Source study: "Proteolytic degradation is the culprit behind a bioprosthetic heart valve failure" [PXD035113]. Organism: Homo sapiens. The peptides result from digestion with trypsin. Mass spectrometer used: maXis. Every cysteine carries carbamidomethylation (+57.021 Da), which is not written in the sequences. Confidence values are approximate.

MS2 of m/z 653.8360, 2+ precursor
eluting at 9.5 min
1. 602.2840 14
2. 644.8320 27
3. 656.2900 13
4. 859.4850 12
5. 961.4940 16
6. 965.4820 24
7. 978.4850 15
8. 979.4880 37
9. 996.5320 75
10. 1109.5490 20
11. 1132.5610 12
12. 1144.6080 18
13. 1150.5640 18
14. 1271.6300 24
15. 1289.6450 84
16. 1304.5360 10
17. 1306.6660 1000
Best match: YFHTSVSRPGR - very likely
Modifications: none | Elemental formula: C58H87N19O16 | Monoisotopic mass: 1305.6578 Da | Error: -0.3 ppm | Share of listed intensity explained: 83% | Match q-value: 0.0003 | Protein: HLA class I histocompatibility antigen, alpha chain E (HLA-E, P13747) | Residues: 28-38 | Precursor neutral mass: 1305.657 Da
Annotation: 644.83 is precursor-18^2 | 859.49 is y8 | 978.49 is b8 | 979.49 is y9-17 | 996.53 is y9 | 1132.56 is b10 | 1306.67 is precursor